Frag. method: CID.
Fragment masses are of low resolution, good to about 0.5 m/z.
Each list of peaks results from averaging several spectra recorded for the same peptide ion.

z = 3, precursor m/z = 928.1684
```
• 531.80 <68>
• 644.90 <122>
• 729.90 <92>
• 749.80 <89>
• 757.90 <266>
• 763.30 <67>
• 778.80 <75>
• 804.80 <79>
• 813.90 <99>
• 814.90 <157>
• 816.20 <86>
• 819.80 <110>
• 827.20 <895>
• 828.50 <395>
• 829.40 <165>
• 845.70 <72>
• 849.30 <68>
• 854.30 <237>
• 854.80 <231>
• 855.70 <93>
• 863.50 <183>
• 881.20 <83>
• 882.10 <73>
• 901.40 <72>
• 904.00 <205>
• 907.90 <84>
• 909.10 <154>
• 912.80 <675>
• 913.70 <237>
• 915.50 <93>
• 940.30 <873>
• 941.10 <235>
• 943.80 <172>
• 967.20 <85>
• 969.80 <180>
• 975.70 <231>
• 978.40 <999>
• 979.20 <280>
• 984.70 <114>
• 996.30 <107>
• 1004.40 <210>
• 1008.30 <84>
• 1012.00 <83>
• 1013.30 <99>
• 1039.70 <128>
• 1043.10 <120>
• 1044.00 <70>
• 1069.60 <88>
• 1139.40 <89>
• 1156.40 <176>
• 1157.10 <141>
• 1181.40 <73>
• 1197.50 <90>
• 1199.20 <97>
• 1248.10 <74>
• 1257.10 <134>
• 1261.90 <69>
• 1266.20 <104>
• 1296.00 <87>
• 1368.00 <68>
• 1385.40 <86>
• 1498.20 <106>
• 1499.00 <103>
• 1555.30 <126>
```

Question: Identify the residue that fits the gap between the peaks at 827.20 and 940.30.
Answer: The match is leucine or isoleucine (L/I): gap 113.10, residue mass 113.08.

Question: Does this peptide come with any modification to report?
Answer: Modified: yes (carbamidomethylation on C3).

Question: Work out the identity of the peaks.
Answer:
- b18++, 978.40
- y7+, 827.20
- y8+, 940.30
- b17-H2O++, 912.80
- b15++, 828.50
- b10+, 1156.40
- b5+, 644.90
- b9+, 1043.10
- y18++, 984.70
- b15-H2O++, 819.80
- y15++, 813.90
- y19++, 1013.30
- b13++, 749.80
- y20++, 1069.60
- b12+, 1385.40
- y15-H2O++, 804.80
- b14++, 778.80
- b23++, 1248.10
- y22-H2O++, 1181.40
- b9+ M+1, 1044.00
- b4+, 531.80
- y14++, 763.30

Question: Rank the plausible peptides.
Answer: LEC(cam)EILGEVLTQLGTSVLPAEELLR
Match probability: 0.99

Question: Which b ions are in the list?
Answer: b4, b5, b9, b10, b12, b13, b14, b15, b18 and b23.

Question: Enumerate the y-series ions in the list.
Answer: y7, y8, y14, y15, y18, y19 and y20.

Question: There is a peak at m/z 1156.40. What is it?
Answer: The peak at m/z 1156.40 is the ion b10+, which here means the first 10 residues (LECEILGEVL), charge 1+.